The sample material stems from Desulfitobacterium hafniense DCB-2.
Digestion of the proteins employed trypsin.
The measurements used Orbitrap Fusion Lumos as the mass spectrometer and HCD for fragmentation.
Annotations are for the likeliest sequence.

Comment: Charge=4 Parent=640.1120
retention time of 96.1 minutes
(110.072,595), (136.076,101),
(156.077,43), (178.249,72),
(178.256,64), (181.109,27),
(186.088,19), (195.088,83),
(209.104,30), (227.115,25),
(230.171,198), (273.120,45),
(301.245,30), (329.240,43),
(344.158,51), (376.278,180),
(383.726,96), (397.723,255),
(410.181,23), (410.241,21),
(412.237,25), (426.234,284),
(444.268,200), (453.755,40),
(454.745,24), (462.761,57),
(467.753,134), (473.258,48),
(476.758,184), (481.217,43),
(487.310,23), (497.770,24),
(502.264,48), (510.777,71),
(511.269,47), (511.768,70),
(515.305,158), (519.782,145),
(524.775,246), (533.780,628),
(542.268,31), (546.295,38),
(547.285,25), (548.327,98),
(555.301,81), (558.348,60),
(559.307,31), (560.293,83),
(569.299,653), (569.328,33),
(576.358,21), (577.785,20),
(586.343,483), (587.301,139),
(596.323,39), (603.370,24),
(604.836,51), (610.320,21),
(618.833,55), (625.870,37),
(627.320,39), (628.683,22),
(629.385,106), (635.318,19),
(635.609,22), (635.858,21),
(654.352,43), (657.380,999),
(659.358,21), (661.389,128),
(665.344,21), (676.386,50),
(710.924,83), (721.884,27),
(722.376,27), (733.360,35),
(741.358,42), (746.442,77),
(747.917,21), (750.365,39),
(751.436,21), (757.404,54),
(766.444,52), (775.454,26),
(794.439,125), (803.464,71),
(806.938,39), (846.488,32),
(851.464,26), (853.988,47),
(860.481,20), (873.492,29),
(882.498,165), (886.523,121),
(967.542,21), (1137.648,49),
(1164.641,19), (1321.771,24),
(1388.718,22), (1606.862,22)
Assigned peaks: -
Interpretation: no confident match